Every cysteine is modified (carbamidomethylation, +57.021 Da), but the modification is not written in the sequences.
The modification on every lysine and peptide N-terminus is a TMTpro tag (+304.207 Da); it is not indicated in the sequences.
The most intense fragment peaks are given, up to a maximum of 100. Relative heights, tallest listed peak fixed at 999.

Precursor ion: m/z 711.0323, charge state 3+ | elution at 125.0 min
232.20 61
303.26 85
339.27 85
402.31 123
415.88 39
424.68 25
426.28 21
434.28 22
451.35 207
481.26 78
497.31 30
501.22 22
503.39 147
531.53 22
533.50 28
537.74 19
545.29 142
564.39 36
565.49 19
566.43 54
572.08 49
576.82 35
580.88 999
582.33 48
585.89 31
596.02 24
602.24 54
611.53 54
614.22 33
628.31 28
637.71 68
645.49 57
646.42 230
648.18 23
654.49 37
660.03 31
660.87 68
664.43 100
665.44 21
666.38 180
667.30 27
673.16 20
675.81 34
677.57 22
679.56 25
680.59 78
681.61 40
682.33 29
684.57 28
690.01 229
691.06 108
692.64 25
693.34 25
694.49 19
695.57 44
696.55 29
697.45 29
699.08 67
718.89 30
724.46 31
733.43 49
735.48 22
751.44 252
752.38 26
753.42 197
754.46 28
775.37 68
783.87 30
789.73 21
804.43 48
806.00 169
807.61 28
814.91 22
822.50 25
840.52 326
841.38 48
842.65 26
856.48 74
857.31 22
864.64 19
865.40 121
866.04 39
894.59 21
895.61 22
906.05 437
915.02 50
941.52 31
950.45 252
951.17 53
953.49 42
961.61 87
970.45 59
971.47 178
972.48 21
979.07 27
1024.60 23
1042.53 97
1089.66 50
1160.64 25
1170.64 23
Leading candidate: EVMSPLQAMSSYTVAGR
Reliability: firm, 99%
Modified residues: only the fixed ones | Formula: C85[13C]7H152N22[15N]2O29S2 | Precursor error: -1.1 ppm | Neutral mass: 2130.075 Da | Stretches of unproven order: V2-M3, P5-L6, G16-R17
Identified fragments: y2 (232.20), y3 (303.26), y4 (402.31), b1 (434.28), y5 (503.39), b8++ (580.88), y11++ (585.89), b3-H2O or b9++ (646.42), b3 (664.43), b3 M+1 (665.44), y6 (666.38), y6 M+1 (667.30), b10++ (690.01), y7-H2O (735.48), b4 (751.44), b4 M+1 (752.38), y7 (753.42), y7 M+1 (754.46), b12-H2O++ (806.00), y8 (840.52), y8 M+1 (841.38), b13++ (865.40), b14-H2O++ (906.05), b15++ (950.45), b6 (961.61), y9 (971.47), y9 M+1 (972.48), y10 (1042.53), b7 (1089.66), b8 (1160.64), y11 (1170.64)

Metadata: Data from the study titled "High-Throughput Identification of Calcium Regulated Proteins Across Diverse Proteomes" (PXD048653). The sample derives from Homo sapiens. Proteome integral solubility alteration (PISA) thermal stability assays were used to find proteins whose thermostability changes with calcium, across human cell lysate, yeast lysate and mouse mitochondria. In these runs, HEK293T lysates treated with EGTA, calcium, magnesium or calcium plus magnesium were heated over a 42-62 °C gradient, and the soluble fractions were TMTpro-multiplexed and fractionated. Conditions of this sample: strain: HEK293T; material: cell lysate, soluble fraction after heating; treatment: thermal gradient 42-62 °C (PISA); fraction: 2. The proteins had been digested by trypsin. Mass spectrometer Orbitrap Eclipse, fragmentation CID. Fragment tolerance: 0.5 m/z.